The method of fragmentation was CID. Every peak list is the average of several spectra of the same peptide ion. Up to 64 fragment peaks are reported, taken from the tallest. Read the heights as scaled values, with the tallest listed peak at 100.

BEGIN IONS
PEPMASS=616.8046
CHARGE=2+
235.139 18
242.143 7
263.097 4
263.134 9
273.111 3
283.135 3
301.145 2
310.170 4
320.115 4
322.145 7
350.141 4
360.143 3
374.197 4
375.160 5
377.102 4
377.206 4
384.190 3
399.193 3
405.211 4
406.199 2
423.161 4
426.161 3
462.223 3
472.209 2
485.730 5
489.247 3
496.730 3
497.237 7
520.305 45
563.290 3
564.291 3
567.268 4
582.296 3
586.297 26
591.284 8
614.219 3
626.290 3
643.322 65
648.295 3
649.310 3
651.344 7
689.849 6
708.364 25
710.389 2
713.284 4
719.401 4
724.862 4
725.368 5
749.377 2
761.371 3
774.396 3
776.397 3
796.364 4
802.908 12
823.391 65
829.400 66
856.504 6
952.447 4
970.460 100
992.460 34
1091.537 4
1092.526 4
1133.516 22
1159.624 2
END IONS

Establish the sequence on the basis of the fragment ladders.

The precursor at m/z 616.8046, charge 2+, has a neutral mass of 1231.595 Da.

y series, read from the C-terminus, starting from water plus a proton (19.018):
y2 310.170: +291.152 = maybe K + Y; order not shown
y4 520.305: +210.135 = maybe L/I + P; order not shown
y5 651.344: +131.039 = M
y6 708.364: +57.020 = G
y7 823.391: +115.027 = D
y8 970.460: +147.069 = F
y9 1133.516: +163.056 = Y
Remaining mass between the last y ion and MH+: 99.09 = V

b ladder as read from the N-terminus, with a proton (1.007) as the base:
b2 263.134: +262.127 = maybe V + Y; order not shown
b(n) 713.284: +450.150 = residues not identified by this step

Reading, N- to C-terminus: VYFDGM<gap 210.135><gap 291.152> (unresolved stretches are given as masses).

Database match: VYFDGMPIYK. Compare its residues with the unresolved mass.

- PI: calculated 210.137, observed 210.135
- YK: calculated 291.158, observed 291.152
Whole peptide: calculated 1231.595 Da, measured 1231.595.

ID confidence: 99%
Fragment matches:
235.139: a2
263.097: int FD
263.134: b2
310.170: y2
320.115: int FDG
374.197: int PIY
426.161: int YFD
485.730: y8^2
520.305: y4
567.268: y9^2
651.344: y5
708.364: y6
713.284: b6
823.391: y7
952.447: y8-18
970.460: y8
1133.516: y9